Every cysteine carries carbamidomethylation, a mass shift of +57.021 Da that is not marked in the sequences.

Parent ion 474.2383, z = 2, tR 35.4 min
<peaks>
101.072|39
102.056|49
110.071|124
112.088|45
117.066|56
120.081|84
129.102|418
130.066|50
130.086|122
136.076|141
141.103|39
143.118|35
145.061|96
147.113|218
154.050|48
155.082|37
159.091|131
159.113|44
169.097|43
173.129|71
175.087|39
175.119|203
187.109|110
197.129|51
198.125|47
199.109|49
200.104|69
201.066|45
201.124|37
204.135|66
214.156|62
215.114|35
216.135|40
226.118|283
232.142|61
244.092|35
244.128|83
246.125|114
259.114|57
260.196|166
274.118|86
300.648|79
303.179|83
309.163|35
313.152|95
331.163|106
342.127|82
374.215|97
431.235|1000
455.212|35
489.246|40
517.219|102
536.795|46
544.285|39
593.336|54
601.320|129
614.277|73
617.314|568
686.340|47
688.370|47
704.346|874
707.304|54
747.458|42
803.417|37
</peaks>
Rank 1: GSVSWGAAGR - 0.99
Mods: none; Formula: C40H62N14O13; Calculated monoisotopic mass: 946.4621 Da; Intensity explained: 61%; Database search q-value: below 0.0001; Organism: Marchantia polymorpha; Neutral mass: 946.462 Da; Residues the ladder does not order: G1-S2
Annotation: 431.235 y5, 704.346 y7, 617.314 y6, 226.118 b3-H2O, 175.119 y1, 159.091 imm. W, 246.125 internal SW-CO, 187.109 internal SV, 331.163 b4, 374.215 y4, 145.061 b2, 313.152 b4-H2O, 274.118 internal SW, 244.128 b3, 303.179 y3, 300.648 y6-NH3^2, 200.104 internal GAA, 232.142 y2, 117.066 a2, 686.340 y7-H2O, 112.088 imm. R-NH3, 159.113 internal SV-CO, 169.097 internal SV-H2O, 216.135 a3, 803.417 y8, 309.163 y6^2, 215.114 y2-NH3

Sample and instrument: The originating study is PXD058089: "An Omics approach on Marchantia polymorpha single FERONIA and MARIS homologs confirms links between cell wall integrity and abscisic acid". The sample was prepared from Marchantia polymorpha. Recorded for this sample: run type: fraction series; material: thallus with rhizoids; pooled conditions: Tak-1, Tak-2, Mpfer-1, Mpmri-1; extract: strong cation exchange fractionation; fraction: SCX fraction 8. The sample was digested using trypsin. Acquisition: HCD on Q Exactive Plus.